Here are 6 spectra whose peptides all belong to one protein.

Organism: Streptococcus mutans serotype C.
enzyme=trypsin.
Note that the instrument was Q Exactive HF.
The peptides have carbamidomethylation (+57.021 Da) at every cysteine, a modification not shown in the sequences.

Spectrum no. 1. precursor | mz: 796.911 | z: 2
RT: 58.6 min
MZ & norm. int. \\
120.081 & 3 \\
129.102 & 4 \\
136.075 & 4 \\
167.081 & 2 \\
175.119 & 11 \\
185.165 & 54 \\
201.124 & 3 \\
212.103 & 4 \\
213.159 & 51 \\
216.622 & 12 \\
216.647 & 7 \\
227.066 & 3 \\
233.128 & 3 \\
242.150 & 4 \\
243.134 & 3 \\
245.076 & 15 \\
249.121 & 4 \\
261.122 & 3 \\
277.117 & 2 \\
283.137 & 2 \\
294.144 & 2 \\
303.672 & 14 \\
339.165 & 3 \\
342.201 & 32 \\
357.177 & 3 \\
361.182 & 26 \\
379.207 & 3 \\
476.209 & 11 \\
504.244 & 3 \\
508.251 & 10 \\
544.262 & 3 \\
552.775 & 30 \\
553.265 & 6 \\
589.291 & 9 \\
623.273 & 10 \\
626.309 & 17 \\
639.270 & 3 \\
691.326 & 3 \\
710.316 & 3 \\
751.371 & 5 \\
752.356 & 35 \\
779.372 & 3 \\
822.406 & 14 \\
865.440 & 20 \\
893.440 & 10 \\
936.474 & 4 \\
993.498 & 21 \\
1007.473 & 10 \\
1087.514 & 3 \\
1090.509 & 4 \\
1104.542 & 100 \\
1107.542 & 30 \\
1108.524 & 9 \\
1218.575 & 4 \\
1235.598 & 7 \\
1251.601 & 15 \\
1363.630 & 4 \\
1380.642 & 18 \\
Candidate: VIEFPNAAKDEFGR [fairly confident]
Explained peaks: {"imm. F": 120.081, "y1": 175.119, "a2": 185.165, "int PN": 212.103, "b2": 213.159, "int DE-H2O": 227.066, "int IE": 243.134, "int DE": 245.076, "int EF-CO": 249.121, "int EF": 277.117, "int PNA": 283.137, "b3": 342.201, "y3": 379.207, "y9++": 504.244, "y4": 508.251, "y10-NH3++": 544.262, "y10++": 552.775, "y5": 623.273, "y11++": 626.309, "y6": 751.371, "y7": 822.406, "y8": 893.440, "y9": 1007.473, "y10-NH3": 1087.514, "y10": 1104.542, "y11": 1251.601, "y12-NH3": 1363.630, "y12": 1380.642}

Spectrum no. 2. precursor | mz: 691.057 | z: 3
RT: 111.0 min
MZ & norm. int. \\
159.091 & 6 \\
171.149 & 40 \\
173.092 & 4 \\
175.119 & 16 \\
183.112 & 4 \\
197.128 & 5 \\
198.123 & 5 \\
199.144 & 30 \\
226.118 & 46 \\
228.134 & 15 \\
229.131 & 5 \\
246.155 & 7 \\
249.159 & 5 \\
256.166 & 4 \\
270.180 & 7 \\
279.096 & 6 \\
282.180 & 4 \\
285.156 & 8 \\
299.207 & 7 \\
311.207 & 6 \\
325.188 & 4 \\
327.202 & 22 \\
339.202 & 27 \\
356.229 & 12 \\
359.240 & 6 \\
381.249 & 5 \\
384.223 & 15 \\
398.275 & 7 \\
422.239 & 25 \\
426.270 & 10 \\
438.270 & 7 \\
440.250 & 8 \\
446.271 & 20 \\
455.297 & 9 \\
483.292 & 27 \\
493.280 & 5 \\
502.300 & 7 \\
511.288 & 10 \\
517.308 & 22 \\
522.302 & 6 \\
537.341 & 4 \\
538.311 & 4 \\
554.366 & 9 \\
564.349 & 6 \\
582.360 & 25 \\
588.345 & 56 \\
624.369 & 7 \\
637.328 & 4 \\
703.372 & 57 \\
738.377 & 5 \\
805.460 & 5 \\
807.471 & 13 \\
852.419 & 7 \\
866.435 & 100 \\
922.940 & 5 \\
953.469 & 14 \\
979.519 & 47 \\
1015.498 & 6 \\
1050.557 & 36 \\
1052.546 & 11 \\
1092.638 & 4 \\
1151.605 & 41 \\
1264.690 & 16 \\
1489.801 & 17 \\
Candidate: VVAGVGVPQITAIYDAASIAR [confident]
Explained peaks: {"a2": 171.149, "int TA": 173.092, "y1": 175.119, "int VP": 197.128, "int PQ-CO": 198.123, "b2": 199.144, "int PQ": 226.118, "y2-NH3": 229.131, "y2": 246.155, "int VGV": 256.166, "b3": 270.180, "int YD": 279.096, "int AGVG": 285.156, "a4": 299.207, "int VPQ": 325.188, "b4": 327.202, "int PQI": 339.202, "y3": 359.240, "a5": 398.275, "b5": 426.270, "int VPQI": 438.270, "int PQIT": 440.250, "y4": 446.271, "a6": 455.297, "b6": 483.292, "int PQITA": 511.288, "y5": 517.308, "a7": 554.366, "b7-H2O": 564.349, "b7": 582.360, "y6": 588.345, "int PQITAI": 624.369, "y7": 703.372, "b9": 807.471, "y8": 866.435, "y9": 979.519, "y10": 1050.557, "b12": 1092.638, "y11": 1151.605, "y12": 1264.690, "y14": 1489.801}
Probably mixed in: VQLVGDDFFVTNTDYLAR/3 at m/z 691.68, with b2 228.134, y4 522.302, y5 637.328, y6 738.377, y7 852.419, y8 953.469

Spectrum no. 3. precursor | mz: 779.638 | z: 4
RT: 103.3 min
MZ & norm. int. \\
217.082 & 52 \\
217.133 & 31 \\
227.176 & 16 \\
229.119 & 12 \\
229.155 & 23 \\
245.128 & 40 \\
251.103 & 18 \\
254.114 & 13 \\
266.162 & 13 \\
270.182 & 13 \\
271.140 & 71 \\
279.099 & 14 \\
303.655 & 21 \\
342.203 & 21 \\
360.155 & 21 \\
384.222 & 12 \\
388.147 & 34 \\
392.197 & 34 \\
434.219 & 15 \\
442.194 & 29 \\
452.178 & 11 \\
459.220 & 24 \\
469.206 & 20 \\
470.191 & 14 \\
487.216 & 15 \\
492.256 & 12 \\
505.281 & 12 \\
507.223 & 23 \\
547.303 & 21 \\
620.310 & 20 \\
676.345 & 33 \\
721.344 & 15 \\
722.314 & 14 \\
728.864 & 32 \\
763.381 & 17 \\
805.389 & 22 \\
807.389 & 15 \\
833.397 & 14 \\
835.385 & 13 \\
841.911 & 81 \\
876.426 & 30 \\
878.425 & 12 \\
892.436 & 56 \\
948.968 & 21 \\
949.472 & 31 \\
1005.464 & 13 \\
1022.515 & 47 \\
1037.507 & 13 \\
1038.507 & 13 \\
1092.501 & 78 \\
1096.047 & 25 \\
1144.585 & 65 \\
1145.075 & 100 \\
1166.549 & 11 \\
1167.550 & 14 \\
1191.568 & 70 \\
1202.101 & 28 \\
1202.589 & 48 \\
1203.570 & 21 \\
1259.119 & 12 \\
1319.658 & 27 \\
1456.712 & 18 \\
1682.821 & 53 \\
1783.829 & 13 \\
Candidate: SENGVIIDPFFLTPEHKVSEAEELMQR [confident]
Explained peaks: {"b2": 217.082, "int PF-CO": 217.133, "int II": 227.176, "int ID": 229.119, "int PF": 245.128, "int HK": 266.162, "int GVI": 270.182, "int NGV": 271.140, "int IID": 342.203, "int DPF": 360.155, "int NGVI": 384.222, "b4": 388.147, "int PFF": 392.197, "y3": 434.219, "a5": 459.220, "b5-H2O": 469.206, "b5-NH3": 470.191, "b5": 487.216, "int PEHK": 492.256, "int PFFL": 505.281, "int DPFF": 507.223, "y4": 547.303, "y5": 676.345, "y12++": 728.864, "y19+++": 763.381, "y6": 805.389, "y14-NH3++": 833.397, "y14++": 841.911, "y7": 876.426, "y15++": 892.436, "y8": 1005.464, "y17++": 1022.515, "y9": 1092.501, "y18++": 1096.047, "y10": 1191.568, "y11": 1319.658, "y12": 1456.712, "y14": 1682.821}

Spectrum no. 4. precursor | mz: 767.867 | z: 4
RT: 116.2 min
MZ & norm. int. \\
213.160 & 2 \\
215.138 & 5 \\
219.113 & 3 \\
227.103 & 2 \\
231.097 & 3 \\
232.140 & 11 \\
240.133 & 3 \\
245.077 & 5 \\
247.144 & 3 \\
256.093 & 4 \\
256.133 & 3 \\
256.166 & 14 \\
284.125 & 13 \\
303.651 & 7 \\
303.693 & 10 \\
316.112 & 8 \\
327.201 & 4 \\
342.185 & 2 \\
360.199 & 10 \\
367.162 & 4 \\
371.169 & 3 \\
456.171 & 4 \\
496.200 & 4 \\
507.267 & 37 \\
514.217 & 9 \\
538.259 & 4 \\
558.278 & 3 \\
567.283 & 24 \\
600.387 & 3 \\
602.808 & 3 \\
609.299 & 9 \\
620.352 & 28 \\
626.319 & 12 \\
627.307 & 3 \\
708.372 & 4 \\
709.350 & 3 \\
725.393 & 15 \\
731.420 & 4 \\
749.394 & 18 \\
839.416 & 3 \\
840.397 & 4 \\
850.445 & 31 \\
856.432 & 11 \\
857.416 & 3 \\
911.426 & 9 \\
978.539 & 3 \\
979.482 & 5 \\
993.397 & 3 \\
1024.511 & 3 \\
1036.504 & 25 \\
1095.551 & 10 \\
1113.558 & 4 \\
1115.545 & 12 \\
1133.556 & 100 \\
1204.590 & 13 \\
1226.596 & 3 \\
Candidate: ALAAGGNAVMLGSMFAGTDEAPGETEIFQGR [confident]
Explained peaks: {"int FA": 219.113, "int ET": 231.097, "y2": 232.140, "int DE": 245.077, "b3": 256.166, "int PGE": 284.125, "int DEA": 316.112, "b4": 327.201, "y3": 360.199, "y4": 507.267, "int PGETE": 514.217, "b7-NH3": 538.259, "y10-H2O++": 558.278, "y10++": 567.283, "y11++": 602.808, "b8-NH3": 609.299, "y5": 620.352, "b8": 626.319, "b9-NH3": 708.372, "b9": 725.393, "y6": 749.394, "y7": 850.445, "b10": 856.432, "y8": 979.482, "y9": 1036.504, "b13-H2O": 1095.551, "y10-H2O": 1115.545, "y10": 1133.556, "y11": 1204.590, "b14-H2O": 1226.596}

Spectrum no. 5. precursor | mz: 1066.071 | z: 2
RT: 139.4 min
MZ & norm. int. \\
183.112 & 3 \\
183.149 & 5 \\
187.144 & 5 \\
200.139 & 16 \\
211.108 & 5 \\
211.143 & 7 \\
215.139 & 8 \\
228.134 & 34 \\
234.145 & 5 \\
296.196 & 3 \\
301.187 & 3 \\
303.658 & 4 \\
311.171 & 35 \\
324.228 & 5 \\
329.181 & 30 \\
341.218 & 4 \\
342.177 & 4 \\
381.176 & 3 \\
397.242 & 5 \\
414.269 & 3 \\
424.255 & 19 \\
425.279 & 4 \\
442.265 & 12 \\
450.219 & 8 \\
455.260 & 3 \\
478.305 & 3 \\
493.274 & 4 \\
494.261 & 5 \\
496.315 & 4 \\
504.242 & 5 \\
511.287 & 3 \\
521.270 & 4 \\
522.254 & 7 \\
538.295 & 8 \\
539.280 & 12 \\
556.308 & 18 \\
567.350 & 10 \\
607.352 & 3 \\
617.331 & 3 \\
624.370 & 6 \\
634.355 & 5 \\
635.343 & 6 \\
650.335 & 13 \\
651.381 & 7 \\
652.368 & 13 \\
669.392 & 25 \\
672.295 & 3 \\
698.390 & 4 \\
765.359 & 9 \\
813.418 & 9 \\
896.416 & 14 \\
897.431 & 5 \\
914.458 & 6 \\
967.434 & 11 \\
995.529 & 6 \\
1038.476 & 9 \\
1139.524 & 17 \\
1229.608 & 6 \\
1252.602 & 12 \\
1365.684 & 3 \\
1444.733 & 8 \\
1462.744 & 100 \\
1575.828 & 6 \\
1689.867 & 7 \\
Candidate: NLTLNIPIITAAMDTVTDSK [confident]
Explained peaks: {"int IP-CO": 183.149, "int LT-CO": 187.144, "a2": 200.139, "b2-NH3": 211.108, "int IP": 211.143, "int LT": 215.139, "b2": 228.134, "y2": 234.145, "a3": 301.187, "b3-H2O": 311.171, "int IPI": 324.228, "b3": 329.181, "int LNI": 341.218, "a4": 414.269, "b4-H2O": 424.255, "b4": 442.265, "y4": 450.219, "int PIITA": 496.315, "b5-H2O": 538.295, "b5-NH3": 539.280, "b5": 556.308, "int PIITAA": 567.350, "y6": 650.335, "b6-H2O": 651.381, "b6-NH3": 652.368, "b6": 669.392, "y7": 765.359, "y9": 967.434, "y10": 1038.476, "y11": 1139.524, "y12": 1252.602, "y13": 1365.684, "y14-H2O": 1444.733, "y14": 1462.744, "y15": 1575.828, "y16": 1689.867}

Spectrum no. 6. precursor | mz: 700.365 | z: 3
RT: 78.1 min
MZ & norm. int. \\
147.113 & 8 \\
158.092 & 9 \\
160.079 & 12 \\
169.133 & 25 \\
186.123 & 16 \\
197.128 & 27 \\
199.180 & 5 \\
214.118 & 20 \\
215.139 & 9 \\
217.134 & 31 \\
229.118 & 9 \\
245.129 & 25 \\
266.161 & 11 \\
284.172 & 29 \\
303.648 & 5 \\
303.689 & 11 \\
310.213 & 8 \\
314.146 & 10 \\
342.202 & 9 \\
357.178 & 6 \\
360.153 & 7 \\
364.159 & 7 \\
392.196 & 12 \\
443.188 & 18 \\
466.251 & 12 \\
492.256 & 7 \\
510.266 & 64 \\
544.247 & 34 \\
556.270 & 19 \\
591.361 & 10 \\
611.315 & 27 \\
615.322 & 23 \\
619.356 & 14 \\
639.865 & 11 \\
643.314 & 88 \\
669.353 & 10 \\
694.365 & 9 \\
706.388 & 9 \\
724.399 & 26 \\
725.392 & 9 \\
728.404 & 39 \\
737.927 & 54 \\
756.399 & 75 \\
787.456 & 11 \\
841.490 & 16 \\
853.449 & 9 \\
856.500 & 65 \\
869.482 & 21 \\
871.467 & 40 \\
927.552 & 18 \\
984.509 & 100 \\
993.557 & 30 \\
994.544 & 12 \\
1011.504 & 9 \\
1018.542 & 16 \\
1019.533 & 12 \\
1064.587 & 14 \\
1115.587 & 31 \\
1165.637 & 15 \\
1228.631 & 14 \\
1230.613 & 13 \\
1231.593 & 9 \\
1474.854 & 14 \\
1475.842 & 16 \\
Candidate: RSENGVIIDPFFLTPEHK [fairly confident]
Explained peaks: {"y1": 147.113, "int LT-H2O": 197.128, "int LT": 215.139, "int PF-CO": 217.134, "int ID": 229.118, "int PF": 245.129, "y2-H2O": 266.161, "y2": 284.172, "int IID": 342.202, "int DPF": 360.153, "int PEH": 364.159, "int PFF": 392.196, "y4-H2O": 492.256, "y4": 510.266, "b5": 544.247, "y5": 611.315, "a6": 615.322, "b6": 643.314, "p-H2O+++": 694.365, "y6-H2O": 706.388, "y6": 724.399, "a7": 728.404, "b7": 756.399, "a8": 841.490, "y7-H2O": 853.449, "b8": 869.482, "y7": 871.467, "b9": 984.509, "y8": 1018.542, "y9": 1115.587, "b11": 1228.631, "y10": 1230.613}
Probably mixed in: NAQEILENVNVVPVLTAHPTQVQRK/4 at m/z 700.14, with b3 314.146, b4 443.188, b5 556.270, b6 669.353, y7 856.500, y8 993.557, b9 1011.504, y10 1165.637, y13 1474.854

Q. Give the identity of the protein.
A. Inosine-5'-monophosphate dehydrogenase (guaB, A0AAX1K1D5).

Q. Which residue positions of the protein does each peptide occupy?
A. NLTLNIPIITAAMDTVTDSK (41-60), RSENGVIIDPFFLTPEHK (92-109), SENGVIIDPFFLTPEHKVSEAEELMQR (93-119), VIEFPNAAKDEFGR (209-222), VVAGVGVPQITAIYDAASIAR (314-334), ALAAGGNAVMLGSMFAGTDEAPGETEIFQGR (355-385).

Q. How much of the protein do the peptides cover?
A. The sequence coverage is 114 of 493 residues, equal to 23%.